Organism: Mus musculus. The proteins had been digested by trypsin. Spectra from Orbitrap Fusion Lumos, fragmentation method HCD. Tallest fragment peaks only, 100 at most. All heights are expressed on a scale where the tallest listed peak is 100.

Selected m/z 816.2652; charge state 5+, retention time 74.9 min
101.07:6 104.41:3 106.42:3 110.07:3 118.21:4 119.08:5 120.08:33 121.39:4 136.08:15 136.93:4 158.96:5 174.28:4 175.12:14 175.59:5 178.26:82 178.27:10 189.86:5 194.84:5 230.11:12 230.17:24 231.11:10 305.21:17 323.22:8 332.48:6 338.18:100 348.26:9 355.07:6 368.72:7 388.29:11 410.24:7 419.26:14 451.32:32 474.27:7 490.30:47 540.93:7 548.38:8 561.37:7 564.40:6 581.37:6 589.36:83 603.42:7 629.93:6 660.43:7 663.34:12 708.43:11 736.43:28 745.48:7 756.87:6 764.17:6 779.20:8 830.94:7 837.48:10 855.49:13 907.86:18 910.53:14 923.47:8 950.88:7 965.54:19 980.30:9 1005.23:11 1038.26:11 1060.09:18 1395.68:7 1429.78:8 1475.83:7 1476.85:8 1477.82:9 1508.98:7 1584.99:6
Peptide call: [+304.2071]-NAVFTQVYEGLK[+304.2071]PSDK[+304.2071]YEK[+304.2071]PLDYR (secure)
Chemical formula: C163[13C]28H298N36[15N]8O52
Calculated monoisotopic mass: 4076.2729 Da
Explained intensity: 53%
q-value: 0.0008
Protein: E3 ubiquitin-protein ligase HECTD3 (Hectd3, Q3U487)
Protein positions: 496-519
Protein's organism: Mus musculus
Neutral mass: 4076.290 Da
Order taken from the database: G10-K12, P13-D15, K16-K19, P20-D22
Interpreted peaks: 101.07 = immonium Q, 120.08 = immonium F, 136.08 = immonium Y, 175.12 = y1, 230.11 = TQ internal, 305.21 = tag ion, 338.18 = y2, 419.26 = b1, 490.30 = b2, 561.37 = a3, 589.36 = b3, 603.42 = GLK[+304.2071] internal, 663.34 = y5, 736.43 = b4, 837.48 = b5, 907.86 = y15+++, 910.53 = y9++, 950.88 = y16+++, 965.54 = b6, 1005.23 = y17+++, 1038.26 = y18+++, 1060.09 = y12++